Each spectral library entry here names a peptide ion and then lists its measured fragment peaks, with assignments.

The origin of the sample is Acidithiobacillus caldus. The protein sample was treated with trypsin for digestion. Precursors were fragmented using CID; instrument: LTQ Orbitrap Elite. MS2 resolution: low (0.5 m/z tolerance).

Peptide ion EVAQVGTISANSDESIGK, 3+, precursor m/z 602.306
```
382.2/5
404.3/6 (y4)
410.3/12 (b4-H2O)
425.2/17 (y8^2)
428.2/6 (b4)
434.4/10 (b9-H2O^2)
456.4/6
467.0/6
469.7/11 (b10-H2O^2)
477.9/6
501.1/5
504.1/8
509.2/11 (b5-H2O)
517.1/12
520.6/24
522.1/5
527.3/5 (b5)
536.0/8 (b11^2)
544.1/5
557.9/7
560.6/6
561.6/5
566.3/5 (b6-H2O)
568.9/5
570.1/7
572.3/6
574.3/6
575.3/6
577.7/10
579.5/12 (b12^2)
584.4/32 (b6)
588.5/5
590.4/100
593.0/10
595.5/6
630.6/10
631.7/11
640.0/21 (y13^2)
643.3/9
648.2/13 (y6)
649.4/12
650.2/5
653.9/6
667.4/6
680.3/13
685.4/5 (b7)
689.7/9 (y14^2)
699.3/8
718.5/6
722.8/6
735.3/7 (y7)
736.5/6
745.1/8
753.7/7
762.4/9
780.5/7
783.2/8
792.5/6
798.5/6 (b8)
832.7/11
849.4/20 (y8)
850.2/5 (y8 M+1)
867.4/6
1007.4/5 (y10)
```
Estimated confidence: very high, 99%

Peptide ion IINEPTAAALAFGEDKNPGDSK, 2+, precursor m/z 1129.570
```
485.2/9 (y5-H2O)
503.2/54 (y5)
504.4/12 (y5 M+1)
593.3/13
617.4/28 (y6)
638.4/12
745.4/42 (y7)
746.5/19 (y7 M+1)
768.5/12
810.4/13 (b8)
814.4/10
860.4/23 (y8)
861.4/10 (y8 M+1)
864.4/11 (b9-NH3)
881.6/18 (b9)
895.3/100 (y18^2)
896.3/13
951.3/12
959.8/20 (y19^2)
994.6/16 (b10)
1007.8/9
1013.4/30 (b20^2)
1016.6/37 (y20^2)
1017.5/42
1031.5/11
1046.5/54 (y10)
1047.5/25 (y10 M+1)
1048.5/14
1065.7/27 (b11)
1066.8/9 (b11 M+1)
1086.6/12
1099.8/9
1111.7/27
1112.7/25
1193.6/61 (y11)
1194.6/33 (y11 M+1)
1195.6/13
1212.7/11 (b12)
1246.6/10 (y12-H2O)
1264.6/63 (y12)
1265.6/40 (y12 M+1)
1266.7/12
1277.7/18
1286.8/11
1377.7/40 (y13)
1378.7/27 (y13 M+1)
1448.8/43 (y14)
1449.8/30 (y14 M+1)
1514.1/10
1519.8/32 (y15)
1520.8/25 (y15 M+1)
1555.9/17
1556.8/9
1590.9/9 (y16)
1591.9/10 (y16 M+1)
1691.8/9 (y17)
1737.9/10 (b17-H2O)
1739.0/14 (b17-NH3)
1756.0/41 (b17)
1757.0/41 (b17 M+1)
1758.0/11
1788.9/39 (y18)
1790.1/43
1790.9/14
```
Estimated confidence: very high, 99%

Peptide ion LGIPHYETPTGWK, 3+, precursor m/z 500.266
```
169.0/13
216.1/6
217.1/17
227.0/9
244.1/17
245.1/14
284.2/3 (b3)
294.6/5
328.6/5
351.2/4
378.3/6
384.4/4
385.3/8
386.2/5
399.9/7
442.3/3
443.8/11 (y11^3)
445.7/9
453.8/5
456.3/5 (b8^2)
478.1/5
478.7/12
480.4/4
482.4/5
485.0/20
487.8/5
488.4/22
490.6/4
491.6/28 (y8^2 or y4)
494.0/30
538.4/4
539.2/6
559.8/7 (y9^2)
564.8/3
570.1/4
588.3/8 (y5)
590.6/5
599.7/15
608.6/100 (y10^2)
609.6/3
611.7/3
612.4/28
613.2/13
616.4/4
627.4/10
628.3/6
635.2/3
643.4/3
656.0/26 (y11-H2O^2)
656.7/12
665.1/36 (y11^2)
667.5/4
675.1/6
676.4/12
684.3/22
685.3/6
693.5/89 (y12^2)
694.2/29
738.4/4
755.4/59
756.5/63
757.5/14
853.5/3
886.5/3
```
Estimated confidence: very high, 98%

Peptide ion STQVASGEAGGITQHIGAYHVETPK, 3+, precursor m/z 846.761
```
299.3/2
317.0/3 (b3)
345.3/2 (y3)
371.2/5
372.4/2
416.1/4 (b4)
428.1/2
487.2/4 (b5)
526.2/4
543.2/4
555.2/2
586.1/5
597.2/6
614.3/3 (b7-NH3)
626.7/2
685.3/9
686.3/4
688.4/8
689.3/2
703.6/2
713.3/18 (b15^2)
714.3/9
725.3/5
731.4/5
732.3/3
733.3/2
741.2/5
760.3/2 (b8)
772.3/5
778.5/29
784.3/7
797.8/2
803.2/3
817.6/3
825.9/6 (y15^2)
826.9/4
828.3/10
829.3/27
830.3/9
831.3/3
835.1/10
837.4/5
838.1/4
854.7/5 (y16^2)
890.0/13 (y17^2)
891.0/8
945.6/2
954.8/10 (y18^2)
955.7/2
982.8/6
983.5/38 (b20^2 or y19^2)
1001.5/4 (y9)
1017.8/3
1026.9/67 (y20^2)
1053.7/10
1062.4/100 (y21^2)
1102.8/4
1111.3/4
1112.2/28
1167.2/4
1176.2/4
1320.5/6
1321.6/10
1322.6/4
```
Estimated confidence: very high, 99%